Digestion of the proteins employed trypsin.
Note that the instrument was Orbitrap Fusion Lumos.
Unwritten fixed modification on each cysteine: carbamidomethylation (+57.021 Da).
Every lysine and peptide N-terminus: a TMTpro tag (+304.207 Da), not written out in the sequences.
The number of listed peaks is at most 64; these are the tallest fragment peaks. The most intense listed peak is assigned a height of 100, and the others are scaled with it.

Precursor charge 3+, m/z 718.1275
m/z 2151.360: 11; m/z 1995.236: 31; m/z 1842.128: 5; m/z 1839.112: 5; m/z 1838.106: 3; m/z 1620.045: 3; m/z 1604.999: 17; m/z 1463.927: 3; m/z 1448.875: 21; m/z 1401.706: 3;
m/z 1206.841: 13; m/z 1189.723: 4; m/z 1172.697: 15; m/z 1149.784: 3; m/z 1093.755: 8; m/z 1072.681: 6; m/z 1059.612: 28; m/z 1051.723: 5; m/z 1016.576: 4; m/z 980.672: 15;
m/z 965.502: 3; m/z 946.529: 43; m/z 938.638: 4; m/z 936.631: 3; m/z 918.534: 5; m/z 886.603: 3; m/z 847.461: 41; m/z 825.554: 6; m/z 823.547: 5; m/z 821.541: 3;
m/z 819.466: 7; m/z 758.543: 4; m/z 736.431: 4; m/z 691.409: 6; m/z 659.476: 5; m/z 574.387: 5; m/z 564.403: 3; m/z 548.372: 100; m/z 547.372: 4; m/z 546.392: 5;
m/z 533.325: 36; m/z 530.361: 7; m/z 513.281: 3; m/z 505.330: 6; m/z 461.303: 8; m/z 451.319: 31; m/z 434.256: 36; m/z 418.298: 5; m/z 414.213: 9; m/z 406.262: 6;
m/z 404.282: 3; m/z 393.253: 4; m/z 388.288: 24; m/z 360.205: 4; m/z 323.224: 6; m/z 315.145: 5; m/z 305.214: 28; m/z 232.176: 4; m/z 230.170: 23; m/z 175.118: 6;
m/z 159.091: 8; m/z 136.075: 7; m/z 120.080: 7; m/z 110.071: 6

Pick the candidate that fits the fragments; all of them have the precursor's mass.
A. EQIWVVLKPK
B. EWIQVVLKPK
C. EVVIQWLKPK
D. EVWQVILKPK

EVWQVILKPK, choice D. Matched fragment ions of the b and y series: 8 for A, 8 for B, 10 for C and 13 for D.

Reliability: very high, 99%
Ions assigned: 451.319 y1, 548.372 y2, 980.672 y3, 1093.755 y4, 1206.841 y5, 1620.045 y8, 434.256 b1, 533.325 b2, 847.461 b4, 946.529 b5, 1059.612 b6, 1172.697 b7, 1604.999 b8, 530.361 y2-18, 406.262 a1, 505.330 a2, 691.409 a3, 819.466 a4, 918.534 a5, 315.145 internal WQ, 414.213 internal VWQ, 513.281 internal VWQV, 546.392 internal LK, 659.476 internal ILK, 758.543 internal VILK, 159.091 Imm-W, 305.214 whole tag